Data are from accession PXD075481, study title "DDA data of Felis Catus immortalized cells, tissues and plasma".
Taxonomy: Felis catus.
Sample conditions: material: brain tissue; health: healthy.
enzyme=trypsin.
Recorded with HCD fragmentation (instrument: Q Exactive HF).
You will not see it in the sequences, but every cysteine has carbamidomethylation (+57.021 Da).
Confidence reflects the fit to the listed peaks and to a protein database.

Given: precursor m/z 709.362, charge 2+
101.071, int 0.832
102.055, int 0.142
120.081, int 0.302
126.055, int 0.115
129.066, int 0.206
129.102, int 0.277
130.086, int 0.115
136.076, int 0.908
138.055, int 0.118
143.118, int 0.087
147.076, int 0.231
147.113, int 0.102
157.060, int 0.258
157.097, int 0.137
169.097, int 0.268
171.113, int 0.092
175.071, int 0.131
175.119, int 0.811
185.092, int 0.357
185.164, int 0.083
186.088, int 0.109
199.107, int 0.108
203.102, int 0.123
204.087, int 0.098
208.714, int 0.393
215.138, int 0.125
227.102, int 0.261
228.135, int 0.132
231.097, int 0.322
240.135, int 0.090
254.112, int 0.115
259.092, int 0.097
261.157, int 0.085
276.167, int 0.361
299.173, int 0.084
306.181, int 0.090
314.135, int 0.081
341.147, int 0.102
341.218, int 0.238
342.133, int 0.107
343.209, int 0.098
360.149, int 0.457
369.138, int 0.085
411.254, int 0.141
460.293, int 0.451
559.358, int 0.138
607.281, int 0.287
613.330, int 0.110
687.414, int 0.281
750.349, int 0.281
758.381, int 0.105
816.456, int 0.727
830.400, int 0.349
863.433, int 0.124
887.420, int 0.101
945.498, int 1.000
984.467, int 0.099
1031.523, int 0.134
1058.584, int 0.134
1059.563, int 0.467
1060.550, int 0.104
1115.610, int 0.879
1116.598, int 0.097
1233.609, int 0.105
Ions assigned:
175.119 → y(1) +R
276.167 → y(2) +T
460.293 → y(4) +AI
559.358 → y(5) +V
687.414 → y(6) +Q
816.456 → y(7) +E
945.498 → y(8) +E
1058.584 → y(9) +L
1115.610 → y(10) +G
175.071 → b(2) +SS
360.149 → b(4) +QG
613.330 → y(11)-H2O++
157.060 → b(2)-H2O
147.076 → a(2)
299.173 → int(QGL)
101.071 → imm(Q)
102.055 → imm(E)
Likeliest peptide: SSQGLEEQVAITR (prob. 0.99)
Molecular formula: C58H100N18O23
Share of listed intensity explained: 45%
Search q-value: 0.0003
Protein's organism: Felis catus
Neutral mass: 1416.709 Da